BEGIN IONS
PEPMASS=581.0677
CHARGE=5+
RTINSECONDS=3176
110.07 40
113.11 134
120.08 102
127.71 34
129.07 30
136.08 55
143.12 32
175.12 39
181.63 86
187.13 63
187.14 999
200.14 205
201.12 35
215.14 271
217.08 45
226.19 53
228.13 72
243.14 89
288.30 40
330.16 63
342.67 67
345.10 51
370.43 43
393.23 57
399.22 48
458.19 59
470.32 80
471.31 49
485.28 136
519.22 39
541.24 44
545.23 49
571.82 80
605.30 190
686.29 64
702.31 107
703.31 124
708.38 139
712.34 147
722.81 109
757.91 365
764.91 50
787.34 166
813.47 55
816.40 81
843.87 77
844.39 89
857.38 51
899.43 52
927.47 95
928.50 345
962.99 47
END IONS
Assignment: ISHPNYISSSEIESEFSHHDPDFAR
Assignment confidence: 90%
Mods: none; Chemical formula: C127H181N35O44; Intensity explained: 25%; Backbone bonds with an ion: 10 of 24; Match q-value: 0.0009; Observed mass: 2900.302 Da
Peak identities:
immonium H	110.07
immonium F	120.08
immonium Y	136.08
y1	175.12
b2	201.12
internal SEI	330.16
y3	393.23
y9(2+)	541.24
y5	605.30
y6-H2O	702.31
y6-NH3	703.31
b6	712.34
y12(2+)	722.81
y13(2+)	787.34
y14(2+)	843.87
y7	857.38

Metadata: Origin (species): Arabidopsis thaliana. The sample: material: seedlings; time: 1 week old; genotype: gyf-1 complemented with pGYF1-GYF1-GFP; treatment: GFP-Trap pull-down; extract: GFP-Trap immunoprecipitate, on-bead digest. The proteins were cleaved with trypsin. The instrument was Orbitrap Eclipse, and the fragmentation method was HCD.